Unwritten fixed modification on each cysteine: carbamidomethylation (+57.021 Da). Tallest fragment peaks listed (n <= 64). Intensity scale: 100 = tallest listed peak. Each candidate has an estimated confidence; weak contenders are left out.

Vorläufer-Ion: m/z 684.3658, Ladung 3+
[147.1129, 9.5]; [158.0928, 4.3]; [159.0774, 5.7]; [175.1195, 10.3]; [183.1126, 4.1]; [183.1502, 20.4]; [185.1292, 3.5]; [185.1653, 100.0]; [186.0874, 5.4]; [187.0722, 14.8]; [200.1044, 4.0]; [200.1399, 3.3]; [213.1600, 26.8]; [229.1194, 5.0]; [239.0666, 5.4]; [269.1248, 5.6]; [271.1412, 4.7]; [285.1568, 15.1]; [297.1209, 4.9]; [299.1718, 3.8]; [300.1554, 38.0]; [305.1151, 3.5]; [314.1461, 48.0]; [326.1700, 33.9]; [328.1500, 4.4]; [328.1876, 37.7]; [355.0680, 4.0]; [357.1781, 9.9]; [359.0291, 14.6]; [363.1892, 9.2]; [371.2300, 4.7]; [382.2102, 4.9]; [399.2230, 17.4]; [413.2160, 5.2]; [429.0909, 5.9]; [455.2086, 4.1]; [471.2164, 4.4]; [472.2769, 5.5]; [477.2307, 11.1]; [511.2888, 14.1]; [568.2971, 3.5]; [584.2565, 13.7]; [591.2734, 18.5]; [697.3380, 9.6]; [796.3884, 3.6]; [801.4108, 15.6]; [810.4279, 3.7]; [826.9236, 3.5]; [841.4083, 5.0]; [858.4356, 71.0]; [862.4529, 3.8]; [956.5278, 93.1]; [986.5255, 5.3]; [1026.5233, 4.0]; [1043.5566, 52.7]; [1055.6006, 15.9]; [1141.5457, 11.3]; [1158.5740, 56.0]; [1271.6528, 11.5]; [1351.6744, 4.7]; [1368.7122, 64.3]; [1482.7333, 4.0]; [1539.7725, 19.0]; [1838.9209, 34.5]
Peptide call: VIDALGNPIDGKGPLNNSEK
Estimated confidence: 99%
Modifications: none; Calculated monoisotopic mass: 2050.0695 Da; Precursor error: +3.0 ppm; Share of listed intensity explained: 70%; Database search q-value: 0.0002; Protein's organism: Verticillium dahliae; Neutral mass: 2050.076 Da; Stretches of unproven order: V1-I2, G6-N7, P14-L15, S18-E19
Annotation:
[147.1129, 9.5] [y1]; [158.0928, 4.3] [?]; [159.0774, 5.7] [internal DA-28]; [175.1195, 10.3] [?]; [183.1126, 4.1] [?]; [183.1502, 20.4] [?]; [185.1292, 3.5] [internal AL]; [185.1653, 100.0] [a2]; [186.0874, 5.4] [?]; [187.0722, 14.8] [internal DA]; [200.1044, 4.0] [?]; [200.1399, 3.3] [?]; [213.1600, 26.8] [b2]; [229.1194, 5.0] [internal ID]; [239.0666, 5.4] [?]; [269.1248, 5.6] [internal GNP]; [271.1412, 4.7] [?]; [285.1568, 15.1] [internal LGN]; [297.1209, 4.9] [?]; [299.1718, 3.8] [?]; [300.1554, 38.0] [internal IDA]; [305.1151, 3.5] [?]; [314.1461, 48.0] [?]; [326.1700, 33.9] [internal PID]; [328.1500, 4.4] [?]; [328.1876, 37.7] [b3]; [355.0680, 4.0] [?]; [357.1781, 9.9] [internal DALG]; [359.0291, 14.6] [?]; [363.1892, 9.2] [y3]; [371.2300, 4.7] [a4]; [382.2102, 4.9] [internal LGNP]; [399.2230, 17.4] [b4]; [413.2160, 5.2] [?]; [429.0909, 5.9] [?]; [455.2086, 4.1] [?]; [471.2164, 4.4] [?]; [472.2769, 5.5] [?]; [477.2307, 11.1] [y4]; [511.2888, 14.1] [internal PIDGK]; [568.2971, 3.5] [?]; [584.2565, 13.7] [?]; [591.2734, 18.5] [y5]; [697.3380, 9.6] [?]; [796.3884, 3.6] [?]; [801.4108, 15.6] [y7]; [810.4279, 3.7] [?]; [826.9236, 3.5] [y16^2+]; [841.4083, 5.0] [y8-17]; [858.4356, 71.0] [y8]; [862.4529, 3.8] [y17^2+]; [956.5278, 93.1] [?]; [986.5255, 5.3] [y9]; [1026.5233, 4.0] [y10-17]; [1043.5566, 52.7] [y10]; [1055.6006, 15.9] [?]; [1141.5457, 11.3] [y11-17]; [1158.5740, 56.0] [y11]; [1271.6528, 11.5] [y12]; [1351.6744, 4.7] [y13-17]; [1368.7122, 64.3] [y13]; [1482.7333, 4.0] [?]; [1539.7725, 19.0] [y15]; [1838.9209, 34.5] [y18]

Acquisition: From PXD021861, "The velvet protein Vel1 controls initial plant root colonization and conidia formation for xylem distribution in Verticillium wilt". Sample origin: Verticillium dahliae JR2. Sample details: strain: JR2; material: mycelium; medium: potato dextrose medium; time: 72 h growth; extract: GFP-Trap affinity pull-down. Protein cleavage by trypsin. Instrument | Q Exactive HF. Charge deconvolution was applied to those fragments whose charge was readable.